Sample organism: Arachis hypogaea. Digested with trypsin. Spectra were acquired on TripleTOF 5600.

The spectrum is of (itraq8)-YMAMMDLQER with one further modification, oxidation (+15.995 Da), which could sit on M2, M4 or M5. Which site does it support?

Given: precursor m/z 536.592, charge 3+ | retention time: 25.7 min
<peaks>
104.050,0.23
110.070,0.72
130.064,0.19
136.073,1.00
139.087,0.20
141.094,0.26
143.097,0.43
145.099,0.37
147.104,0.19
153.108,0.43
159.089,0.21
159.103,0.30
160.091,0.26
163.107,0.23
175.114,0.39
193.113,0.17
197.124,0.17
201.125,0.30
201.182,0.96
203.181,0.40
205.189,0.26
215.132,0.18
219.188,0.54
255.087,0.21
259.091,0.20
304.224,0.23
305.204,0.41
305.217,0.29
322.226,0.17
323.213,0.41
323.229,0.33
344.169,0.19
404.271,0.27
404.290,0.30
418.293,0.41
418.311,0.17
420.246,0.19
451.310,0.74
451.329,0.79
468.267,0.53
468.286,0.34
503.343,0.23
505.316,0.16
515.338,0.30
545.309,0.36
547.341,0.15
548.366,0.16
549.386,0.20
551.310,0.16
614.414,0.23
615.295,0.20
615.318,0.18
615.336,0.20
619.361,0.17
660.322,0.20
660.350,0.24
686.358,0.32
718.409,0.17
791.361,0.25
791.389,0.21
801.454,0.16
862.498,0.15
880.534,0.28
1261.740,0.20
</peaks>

M2 is the site: (itraq8)-YM(ox)AMMDLQER. Localization to M2 is in line with b2 at 615.318 and b3 at 686.358; localization to M4 is not. For b2 at 615.318, b3 at 686.358 and y6 at 791.361, M2 gives a match and placement on M5 gives none.

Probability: 95%
Assigned peaks: 104.05: M immonium; 136.07: Y immonium; 468.27: b1; 545.31: y4; 551.31: b2-CH4SO; 615.32: b2; 660.32: y5; 686.36: b3; 791.36: y6